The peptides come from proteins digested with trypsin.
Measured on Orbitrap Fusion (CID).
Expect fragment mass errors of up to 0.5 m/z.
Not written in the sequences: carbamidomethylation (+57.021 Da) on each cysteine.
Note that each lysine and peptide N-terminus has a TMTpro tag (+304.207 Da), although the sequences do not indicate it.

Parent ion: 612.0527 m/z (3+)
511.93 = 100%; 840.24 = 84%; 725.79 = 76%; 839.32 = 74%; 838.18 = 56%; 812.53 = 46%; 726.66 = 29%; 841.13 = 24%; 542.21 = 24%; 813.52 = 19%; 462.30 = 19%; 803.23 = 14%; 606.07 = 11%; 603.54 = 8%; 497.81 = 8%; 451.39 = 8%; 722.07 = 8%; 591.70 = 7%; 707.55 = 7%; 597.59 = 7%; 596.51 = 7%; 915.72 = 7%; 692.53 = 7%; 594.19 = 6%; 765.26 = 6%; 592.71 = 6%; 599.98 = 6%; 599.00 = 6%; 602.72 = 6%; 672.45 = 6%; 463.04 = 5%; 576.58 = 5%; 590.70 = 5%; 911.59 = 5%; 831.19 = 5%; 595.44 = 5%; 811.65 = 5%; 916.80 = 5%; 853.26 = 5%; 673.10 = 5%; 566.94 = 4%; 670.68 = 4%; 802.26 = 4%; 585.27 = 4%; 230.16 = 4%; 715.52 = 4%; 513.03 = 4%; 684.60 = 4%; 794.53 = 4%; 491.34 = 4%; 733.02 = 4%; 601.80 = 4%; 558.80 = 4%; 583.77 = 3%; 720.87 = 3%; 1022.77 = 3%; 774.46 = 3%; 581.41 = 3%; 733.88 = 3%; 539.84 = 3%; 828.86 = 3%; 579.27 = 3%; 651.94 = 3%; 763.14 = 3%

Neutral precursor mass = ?
It is 1833.136 Da, since (m/z − 1.00728) × 3 gives that value.

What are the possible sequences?
WKVPTYK
How sure: 0.95

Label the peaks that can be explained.
| m/z | ion |
|---|---|
| 451.39 | y1 |
| 462.30 | b2^2+ |
| 491.34 | b1 |
| 511.93 | b3^2+ |
| 606.07 | p-18^3+ |
| 672.45 | y6^2+ |
| 692.53 | b6^2+ |
| 715.52 | y3 |
| 812.53 | y4 |
| 813.52 | y4 13C |
| 911.59 | y5 |
| 1022.77 | b3 |

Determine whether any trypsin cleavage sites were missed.
Missed after K2; count 1.

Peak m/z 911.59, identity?
m/z 911.59 represents y5, namely the last 5 residues (VPTYK), charge 1+.